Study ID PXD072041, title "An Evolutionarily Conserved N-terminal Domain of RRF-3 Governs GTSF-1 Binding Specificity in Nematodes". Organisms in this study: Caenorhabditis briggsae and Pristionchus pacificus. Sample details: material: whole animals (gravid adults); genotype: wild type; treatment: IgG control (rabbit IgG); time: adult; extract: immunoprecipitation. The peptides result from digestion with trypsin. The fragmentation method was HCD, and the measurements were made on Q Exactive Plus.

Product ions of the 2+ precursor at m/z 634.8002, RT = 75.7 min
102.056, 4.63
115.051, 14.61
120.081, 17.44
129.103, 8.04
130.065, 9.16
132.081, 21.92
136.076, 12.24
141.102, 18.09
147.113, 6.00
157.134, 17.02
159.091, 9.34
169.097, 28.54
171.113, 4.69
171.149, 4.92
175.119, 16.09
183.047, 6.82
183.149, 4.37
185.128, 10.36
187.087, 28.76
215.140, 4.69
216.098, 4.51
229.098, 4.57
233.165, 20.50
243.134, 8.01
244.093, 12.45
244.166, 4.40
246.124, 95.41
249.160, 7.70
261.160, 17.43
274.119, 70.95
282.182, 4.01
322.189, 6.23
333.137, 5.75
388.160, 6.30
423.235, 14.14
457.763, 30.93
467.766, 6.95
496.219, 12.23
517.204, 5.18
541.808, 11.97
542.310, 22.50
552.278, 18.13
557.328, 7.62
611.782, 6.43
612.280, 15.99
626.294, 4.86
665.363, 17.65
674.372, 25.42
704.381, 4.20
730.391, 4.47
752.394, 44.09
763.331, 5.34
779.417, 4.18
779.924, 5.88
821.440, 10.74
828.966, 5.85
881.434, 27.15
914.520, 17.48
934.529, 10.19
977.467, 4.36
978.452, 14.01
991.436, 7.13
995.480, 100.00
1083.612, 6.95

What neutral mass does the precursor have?
Mass (neutral) 1267.586 Da, computed as (m/z − 1.00728) × 2.

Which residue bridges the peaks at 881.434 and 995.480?
Subtraction gives 114.046, which matches the residue mass of asparagine (N) (114.043).

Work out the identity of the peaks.
175.119 -> y1+ +R; 322.189 -> y2+ +F; 423.235 -> y3+ +T; 552.278 -> y4+ +E; 665.363 -> y5+ +L; 752.394 -> y6+ +S; 881.434 -> y7+ +E; 995.480 -> y8+ +N; 274.119 -> b2+ +SW; 388.160 -> b3+ +N; 517.204 -> b4+ +E; 977.467 -> y8-H2O+; 978.452 -> y8-NH3+; 246.124 -> a2+; 215.140 -> internal LE-CO; 216.098 -> internal NE-CO; 243.134 -> internal LE; 244.093 -> internal NE; 102.056 -> Imm-E; 120.081 -> Imm-F; 159.091 -> Imm-W

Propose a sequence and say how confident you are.
SWNESLETFR (confidence 0.99)

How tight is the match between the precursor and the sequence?
The calculated m/z is 634.7989, so the error is +2.0 ppm.

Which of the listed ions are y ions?
y1, y2, y3, y4, y5, y6, y7 and y8.